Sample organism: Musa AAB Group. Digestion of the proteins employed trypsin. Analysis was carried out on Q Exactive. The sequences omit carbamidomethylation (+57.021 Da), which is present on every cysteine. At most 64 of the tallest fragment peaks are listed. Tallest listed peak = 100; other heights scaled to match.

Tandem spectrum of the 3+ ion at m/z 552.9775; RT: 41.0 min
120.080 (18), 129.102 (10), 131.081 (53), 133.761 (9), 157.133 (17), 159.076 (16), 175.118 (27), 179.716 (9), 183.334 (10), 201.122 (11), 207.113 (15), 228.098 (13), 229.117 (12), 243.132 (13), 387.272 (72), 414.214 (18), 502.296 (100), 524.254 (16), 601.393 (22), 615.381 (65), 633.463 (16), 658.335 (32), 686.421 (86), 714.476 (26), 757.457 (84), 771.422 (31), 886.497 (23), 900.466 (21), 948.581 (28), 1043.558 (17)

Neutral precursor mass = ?
Take the m/z, subtract 1.00728, multiply what remains by 3, and you get 1655.911 Da.

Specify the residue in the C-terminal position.
Arginine (R)

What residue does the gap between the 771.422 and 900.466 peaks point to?
The interval measures 129.044 and matches glutamate (E), residue mass 129.043.

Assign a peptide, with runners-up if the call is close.
KGPMPFLEAAIDLVR, 0.99

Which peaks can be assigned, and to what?
- 120.080: imm(F)
- 175.118: y(1)
- 201.122: int ID-CO
- 229.117: int ID
- 243.132: int LE
- 387.272: y(3)
- 414.214: b(4)
- 502.296: y(4)
- 615.381: y(5)
- 658.335: b(6)
- 686.421: y(6)
- 757.457: y(7)
- 771.422: b(7)
- 886.497: y(8)
- 900.466: b(8)

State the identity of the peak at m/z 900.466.
Peak at m/z 900.466, assigned b(8): the first 8 residues (KGPMPFLE), charge 1+.

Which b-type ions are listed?
b4, b6, b7 and b8.

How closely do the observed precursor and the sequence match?
The calculated m/z equals 552.9762; accordingly, the error equals +2.3 ppm.

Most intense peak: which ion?
m/z 502.296 corresponds to y(4), i.e. the last 4 residues (DLVR), charge 1+.